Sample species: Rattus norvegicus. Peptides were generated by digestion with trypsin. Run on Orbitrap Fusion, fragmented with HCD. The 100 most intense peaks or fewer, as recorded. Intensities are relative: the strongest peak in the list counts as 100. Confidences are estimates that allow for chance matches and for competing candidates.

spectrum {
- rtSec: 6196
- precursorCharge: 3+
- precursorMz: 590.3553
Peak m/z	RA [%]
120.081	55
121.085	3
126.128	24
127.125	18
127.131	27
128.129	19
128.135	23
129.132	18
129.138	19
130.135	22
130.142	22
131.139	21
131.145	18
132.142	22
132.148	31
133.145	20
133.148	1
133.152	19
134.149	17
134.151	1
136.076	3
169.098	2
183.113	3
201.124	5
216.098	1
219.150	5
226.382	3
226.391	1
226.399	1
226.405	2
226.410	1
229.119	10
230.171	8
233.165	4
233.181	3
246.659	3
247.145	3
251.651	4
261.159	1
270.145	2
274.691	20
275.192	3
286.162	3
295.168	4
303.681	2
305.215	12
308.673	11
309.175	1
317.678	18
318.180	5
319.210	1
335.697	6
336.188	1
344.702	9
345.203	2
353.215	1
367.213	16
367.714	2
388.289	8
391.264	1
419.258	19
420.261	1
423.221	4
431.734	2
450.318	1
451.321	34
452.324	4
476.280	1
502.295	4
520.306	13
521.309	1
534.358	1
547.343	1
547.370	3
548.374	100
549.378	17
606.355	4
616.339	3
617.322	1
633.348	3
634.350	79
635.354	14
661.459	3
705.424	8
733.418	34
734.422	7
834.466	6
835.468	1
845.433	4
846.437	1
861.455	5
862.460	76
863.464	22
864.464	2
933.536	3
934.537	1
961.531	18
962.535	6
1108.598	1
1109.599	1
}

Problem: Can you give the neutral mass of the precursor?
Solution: M = (m/z − 1.00728) × 3 = 1768.044 Da.

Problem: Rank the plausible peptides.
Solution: (+304.21)-NTNVEVFLPK(+304.21)
How sure: 0.99

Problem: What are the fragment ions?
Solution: 120.081 [F immonium], 121.085 [F immonium+i], 126.128 [tag reporter], 127.125 [tag reporter], 127.131 [tag reporter], 128.129 [tag reporter], 128.135 [tag reporter], 129.132 [tag reporter], 129.138 [tag reporter], 130.135 [tag reporter], 130.142 [tag reporter], 131.139 [tag reporter], 131.145 [tag reporter], 132.142 [tag reporter], 132.148 [tag reporter], 133.145 [tag reporter], 133.148 [tag reporter], 133.152 [tag reporter], 134.149 [tag reporter], 134.151 [tag reporter], 201.124 [internal VE-28], 216.098 [internal TN], 219.150 [internal VF-28], 229.119 [internal VE], 233.165 [internal FL-28], 247.145 [internal VF], 261.159 [internal FL], 274.691 [y2^2], 275.192 [y2^2+i], 305.215 [intact tag], 391.264 [a1], 419.258 [b1], 420.261 [b1+i], 451.321 [y1], 452.324 [y1+i], 502.295 [b2-18], 520.306 [b2], 521.309 [b2+i], 548.374 [y2], 549.378 [y2+i], 606.355 [a3], 616.339 [b3-18], 617.322 [b3-17], 634.350 [b3], 635.354 [b3+i], 661.459 [y3], 705.424 [a4], 733.418 [b4], 734.422 [b4+i], 834.466 [a5], 835.468 [a5+i], 845.433 [b5-17], 846.437 [b5-17+i], 862.460 [b5], 863.464 [b5+i], 864.464 [b5+2i], 933.536 [a6], 934.537 [a6+i], 961.531 [b6], 962.535 [b6+i], 1108.598 [b7], 1109.599 [b7+i]